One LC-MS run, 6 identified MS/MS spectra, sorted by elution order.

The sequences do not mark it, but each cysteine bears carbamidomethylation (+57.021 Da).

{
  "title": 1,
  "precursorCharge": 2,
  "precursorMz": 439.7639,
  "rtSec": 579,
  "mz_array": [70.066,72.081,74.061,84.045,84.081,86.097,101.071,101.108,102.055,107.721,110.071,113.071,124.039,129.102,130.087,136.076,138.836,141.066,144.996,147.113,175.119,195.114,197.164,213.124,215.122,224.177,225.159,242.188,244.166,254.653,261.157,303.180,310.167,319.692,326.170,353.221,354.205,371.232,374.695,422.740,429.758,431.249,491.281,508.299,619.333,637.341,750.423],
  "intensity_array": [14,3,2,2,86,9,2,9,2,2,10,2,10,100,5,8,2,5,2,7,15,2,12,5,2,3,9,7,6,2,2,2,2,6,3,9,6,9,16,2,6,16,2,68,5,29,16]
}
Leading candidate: KLEPHVR (prob. 0.99)
Mods: none
Mass error: -0.2 ppm
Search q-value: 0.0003
Species: Nasonia vitripennis
Labelled peaks: 70.066 imm P, 72.081 imm V, 84.045 imm E-H2O, 84.081 imm K-NH3, 86.097 imm L/I, 101.108 a_1, 102.055 imm E, 110.071 imm H, 175.119 y_1, 224.177 b_2-H2O, 225.159 b_2-NH3, 242.188 b_2, 254.653 y_4(2+), 303.180 b_5(2+), 310.167 y_5-H2O(2+), 353.221 b_3-H2O, 354.205 b_3-NH3, 371.232 b_3, 431.249 precursor-NH3(2+), 491.281 y_4-NH3, 508.299 y_4, 619.333 y_5-H2O, 637.341 y_5, 750.423 y_6

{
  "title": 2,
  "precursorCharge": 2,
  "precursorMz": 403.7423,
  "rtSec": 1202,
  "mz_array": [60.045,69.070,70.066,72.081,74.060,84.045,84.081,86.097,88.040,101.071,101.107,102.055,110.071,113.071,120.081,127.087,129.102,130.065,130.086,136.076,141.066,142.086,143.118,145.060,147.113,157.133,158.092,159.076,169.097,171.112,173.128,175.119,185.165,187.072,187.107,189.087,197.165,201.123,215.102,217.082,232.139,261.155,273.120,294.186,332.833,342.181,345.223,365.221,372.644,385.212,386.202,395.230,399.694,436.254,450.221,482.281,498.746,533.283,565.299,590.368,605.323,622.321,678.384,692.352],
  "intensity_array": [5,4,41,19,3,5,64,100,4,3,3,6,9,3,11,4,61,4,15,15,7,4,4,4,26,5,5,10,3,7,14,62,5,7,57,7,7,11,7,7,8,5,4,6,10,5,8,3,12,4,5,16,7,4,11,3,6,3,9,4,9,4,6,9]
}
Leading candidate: KLEAAFK (prob. 0.99)
Mods: none
Mass error: +0.3 ppm
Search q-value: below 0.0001
Species: Nasonia vitripennis
Labelled peaks: 84.045 imm E-H2O, 84.081 imm K-NH3, 86.097 imm L/I, 101.107 a_1, 102.055 imm E, 120.081 imm F, 129.102 y_1-H2O, 130.086 y_1-NH3, 147.113 y_1, 294.186 y_2, 365.221 y_3, 395.230 precursor-NH3(2+), 436.254 y_4, 565.299 y_5, 678.384 y_6

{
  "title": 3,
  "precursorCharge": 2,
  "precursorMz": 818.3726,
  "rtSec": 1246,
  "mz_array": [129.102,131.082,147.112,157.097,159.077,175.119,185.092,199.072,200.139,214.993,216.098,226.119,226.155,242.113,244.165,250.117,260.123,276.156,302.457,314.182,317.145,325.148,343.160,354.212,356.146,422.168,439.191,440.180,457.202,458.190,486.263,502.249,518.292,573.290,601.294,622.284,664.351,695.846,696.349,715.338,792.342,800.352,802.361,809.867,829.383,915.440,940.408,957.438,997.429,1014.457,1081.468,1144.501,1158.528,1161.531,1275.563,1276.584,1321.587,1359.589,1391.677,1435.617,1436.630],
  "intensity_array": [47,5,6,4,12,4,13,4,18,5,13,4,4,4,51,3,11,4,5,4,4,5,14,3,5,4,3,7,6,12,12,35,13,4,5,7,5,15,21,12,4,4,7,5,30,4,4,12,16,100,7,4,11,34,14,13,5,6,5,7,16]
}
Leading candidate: SATTNFGQNNDNQPK (prob. 0.99)
Mods: none
Mass error: +1.3 ppm
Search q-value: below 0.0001
Species: Nasonia vitripennis
Labelled peaks: 129.102 y_1-H2O, 131.082 a_2, 147.112 y_1, 159.077 b_2, 216.098 int TN, 226.119 int QP, 226.155 y_2-H2O, 242.113 b_3-H2O, 244.165 y_2, 260.123 b_3, 317.145 int TTN, 343.160 b_4-H2O, 354.212 y_3-H2O, 457.202 b_5-H2O, 458.190 b_5-NH3, 486.263 y_4, 601.294 y_5, 622.284 b_6, 715.338 y_6, 809.867 precursor-NH3(2+), 829.383 y_7, 940.408 y_8-NH3, 957.438 y_8, 997.429 y_9-NH3, 1014.457 y_9, 1144.501 y_10-NH3, 1161.531 y_10, 1275.563 y_11, 1359.589 y_12-NH3

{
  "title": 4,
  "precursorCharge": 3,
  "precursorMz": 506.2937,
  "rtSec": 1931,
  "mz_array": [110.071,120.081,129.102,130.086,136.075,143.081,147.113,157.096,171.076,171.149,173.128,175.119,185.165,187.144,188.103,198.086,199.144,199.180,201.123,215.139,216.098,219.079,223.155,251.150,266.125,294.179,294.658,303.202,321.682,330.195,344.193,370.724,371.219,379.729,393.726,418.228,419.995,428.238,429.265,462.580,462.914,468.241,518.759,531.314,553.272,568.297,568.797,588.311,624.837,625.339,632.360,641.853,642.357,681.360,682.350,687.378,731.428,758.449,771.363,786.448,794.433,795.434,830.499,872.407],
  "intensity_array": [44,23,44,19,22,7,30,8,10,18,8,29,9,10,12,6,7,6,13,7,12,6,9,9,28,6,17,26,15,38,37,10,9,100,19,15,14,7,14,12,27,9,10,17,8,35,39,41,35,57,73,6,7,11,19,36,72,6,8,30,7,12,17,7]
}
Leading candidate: SRKTDVVVTIDGVK (prob. 0.99)
Mods: none
Mass error: -1.8 ppm
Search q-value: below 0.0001
Species: Nasonia vitripennis
Labelled peaks: 129.102 y_1-H2O, 130.086 y_1-NH3, 147.113 y_1, 294.658 b_5(2+), 303.202 y_3, 344.193 b_6(2+), 393.726 b_7(2+), 418.228 y_4, 531.314 y_5, 588.311 b_5, 632.360 y_6, 687.378 b_6, 731.428 y_7, 758.449 a_7, 786.448 b_7, 830.499 y_8

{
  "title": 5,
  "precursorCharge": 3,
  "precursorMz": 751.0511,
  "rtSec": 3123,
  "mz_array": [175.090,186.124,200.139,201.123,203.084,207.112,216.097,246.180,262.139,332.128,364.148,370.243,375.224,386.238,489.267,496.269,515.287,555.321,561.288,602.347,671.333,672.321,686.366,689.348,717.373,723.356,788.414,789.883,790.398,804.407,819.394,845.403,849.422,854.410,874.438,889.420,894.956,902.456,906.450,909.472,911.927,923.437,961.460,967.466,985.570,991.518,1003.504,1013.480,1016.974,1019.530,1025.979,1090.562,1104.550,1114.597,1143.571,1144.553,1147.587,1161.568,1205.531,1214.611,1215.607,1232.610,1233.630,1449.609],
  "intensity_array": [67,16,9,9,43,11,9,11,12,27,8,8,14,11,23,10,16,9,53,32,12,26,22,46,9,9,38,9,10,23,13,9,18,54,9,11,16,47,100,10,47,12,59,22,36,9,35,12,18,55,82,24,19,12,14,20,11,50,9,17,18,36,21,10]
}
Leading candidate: KAGIANMYGIAGTTNVQGEEVK (prob. 0.99)
Mods: none
Mass error: +0.0 ppm
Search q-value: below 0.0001
Species: Nasonia vitripennis
Labelled peaks: 200.139 b_2, 216.097 int TN, 246.180 y_2, 370.243 b_4, 375.224 y_3, 555.321 b_6, 561.288 y_5, 671.333 y_6-H2O, 672.321 y_6-NH3, 686.366 b_7, 689.348 y_6, 723.356 b_15-H2O(2+), 788.414 y_7, 849.422 b_8, 874.438 b_18(2+), 889.420 b_9-NH3, 902.456 y_8, 906.450 b_9, 1003.504 y_9, 1019.530 b_10, 1090.562 b_11, 1104.550 y_10, 1143.571 y_11-H2O, 1144.553 y_11-NH3, 1147.587 b_12, 1161.568 y_11, 1214.611 y_12-H2O, 1215.607 y_12-H2O isotope, 1232.610 y_12
Looks chimeric with: AMEVDERPTEQYSDIGGLDK/3 at m/z 751.68, with 203.084 b_2, 262.139 y_2, 332.128 b_3, 489.267 y_5, 602.347 y_6, 717.373 y_7, 804.407 y_8, 967.466 y_9

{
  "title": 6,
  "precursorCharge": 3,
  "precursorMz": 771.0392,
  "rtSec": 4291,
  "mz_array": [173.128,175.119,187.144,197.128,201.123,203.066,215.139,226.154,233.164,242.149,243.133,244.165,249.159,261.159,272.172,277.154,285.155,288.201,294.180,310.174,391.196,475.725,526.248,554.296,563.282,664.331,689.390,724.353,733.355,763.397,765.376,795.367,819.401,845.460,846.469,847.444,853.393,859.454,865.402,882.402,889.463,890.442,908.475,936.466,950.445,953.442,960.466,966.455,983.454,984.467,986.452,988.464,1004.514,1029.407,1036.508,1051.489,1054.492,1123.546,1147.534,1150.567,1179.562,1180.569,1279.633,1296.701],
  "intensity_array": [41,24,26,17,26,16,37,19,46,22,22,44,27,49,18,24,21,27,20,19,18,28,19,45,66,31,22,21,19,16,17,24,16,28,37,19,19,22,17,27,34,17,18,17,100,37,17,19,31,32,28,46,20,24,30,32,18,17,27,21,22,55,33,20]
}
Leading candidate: VTKDEYFTYLTPEGELYDK (prob. 0.90)
Mods: none
Mass error: +0.6 ppm
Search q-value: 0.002
Species: Nasonia vitripennis
Labelled peaks: 173.128 a_2, 201.123 b_2, 475.725 y_8(2+), 526.248 y_9(2+), 664.331 y_11(2+), 724.353 y_6, 765.376 precursor-NH3(3+), 853.393 y_7, 865.402 b_7-H2O, 950.445 y_8, 966.455 b_8-H2O, 984.467 b_8, 1051.489 y_9, 1147.534 b_9
Looks chimeric with: SDFDFSSKDPMATSMTPGDFK/3 at m/z 771.00, with 203.066 b_2, 294.180 y_2, 563.282 y_5, 795.367 y_7, 882.402 y_8, 983.454 y_9, 1054.492 y_10

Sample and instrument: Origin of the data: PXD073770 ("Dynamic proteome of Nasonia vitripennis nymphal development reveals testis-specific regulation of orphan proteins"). The sample analysed here came from Nasonia vitripennis. Proteins were subjected to digestion with trypsin. Mass spectrometer: Q Exactive HF.